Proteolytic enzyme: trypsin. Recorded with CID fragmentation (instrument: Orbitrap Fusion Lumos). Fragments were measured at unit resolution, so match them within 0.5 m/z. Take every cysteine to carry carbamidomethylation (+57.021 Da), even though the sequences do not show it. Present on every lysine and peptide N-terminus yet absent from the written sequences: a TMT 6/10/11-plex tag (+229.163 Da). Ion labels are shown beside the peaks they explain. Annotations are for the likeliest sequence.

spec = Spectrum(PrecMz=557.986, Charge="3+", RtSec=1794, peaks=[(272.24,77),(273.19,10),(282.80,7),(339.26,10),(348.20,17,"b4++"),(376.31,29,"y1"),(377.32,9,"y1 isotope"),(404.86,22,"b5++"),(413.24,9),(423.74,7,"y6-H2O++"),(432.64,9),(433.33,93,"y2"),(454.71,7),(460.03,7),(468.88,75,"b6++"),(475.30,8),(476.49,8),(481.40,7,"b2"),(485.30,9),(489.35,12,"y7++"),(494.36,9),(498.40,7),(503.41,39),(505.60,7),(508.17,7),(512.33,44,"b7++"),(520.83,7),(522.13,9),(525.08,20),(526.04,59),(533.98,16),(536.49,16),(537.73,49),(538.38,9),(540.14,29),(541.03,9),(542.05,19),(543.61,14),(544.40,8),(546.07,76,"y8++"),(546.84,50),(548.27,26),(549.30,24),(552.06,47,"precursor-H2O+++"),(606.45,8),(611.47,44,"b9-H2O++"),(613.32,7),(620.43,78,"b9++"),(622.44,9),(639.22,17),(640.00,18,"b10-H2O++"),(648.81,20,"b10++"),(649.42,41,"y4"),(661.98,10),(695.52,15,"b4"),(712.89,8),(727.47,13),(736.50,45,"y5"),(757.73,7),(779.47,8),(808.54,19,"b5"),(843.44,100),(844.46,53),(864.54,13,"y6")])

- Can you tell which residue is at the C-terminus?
  Lysine (K).

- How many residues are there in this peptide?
  11 amino acid residues.

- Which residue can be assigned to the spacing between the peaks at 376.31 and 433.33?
  It works out to 57.02, which fits glycine (G) (residue mass 57.02).

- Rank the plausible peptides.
  NHTLLQSSEGK (very strong)

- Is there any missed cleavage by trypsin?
  Zero.

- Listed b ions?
  b2, b4, b5, b6, b7, b9 and b10.

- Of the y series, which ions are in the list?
  y1, y2, y4, y5, y6, y7 and y8.